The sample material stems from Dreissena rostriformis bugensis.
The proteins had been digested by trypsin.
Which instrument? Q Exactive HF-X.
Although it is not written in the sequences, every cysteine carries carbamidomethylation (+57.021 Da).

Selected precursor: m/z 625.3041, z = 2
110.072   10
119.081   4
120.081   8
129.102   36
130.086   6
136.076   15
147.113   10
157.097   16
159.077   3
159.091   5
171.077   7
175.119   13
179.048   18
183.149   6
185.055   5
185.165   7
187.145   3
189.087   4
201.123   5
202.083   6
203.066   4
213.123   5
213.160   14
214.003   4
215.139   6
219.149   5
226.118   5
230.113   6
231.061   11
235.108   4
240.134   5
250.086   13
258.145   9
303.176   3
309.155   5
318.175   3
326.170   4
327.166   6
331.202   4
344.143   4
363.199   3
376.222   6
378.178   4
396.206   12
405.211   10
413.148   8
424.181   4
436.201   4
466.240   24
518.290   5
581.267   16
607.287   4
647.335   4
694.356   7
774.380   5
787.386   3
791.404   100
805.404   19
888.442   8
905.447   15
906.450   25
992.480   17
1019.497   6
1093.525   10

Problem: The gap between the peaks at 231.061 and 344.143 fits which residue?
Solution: A gap of 113.082 fits leucine or isoleucine (L/I), residue mass 113.084.

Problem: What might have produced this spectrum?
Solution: {"DDLTGTELSGNK": "90%"}

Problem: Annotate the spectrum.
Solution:
129.10 y1-H2O
130.09 y1-NH3
147.11 y1
203.07 a2
231.06 b2
318.18 y3
344.14 b3
405.21 y4
518.29 y5
647.34 y6
787.39 y8-H2O
805.40 y8
888.44 y9-H2O
906.45 y9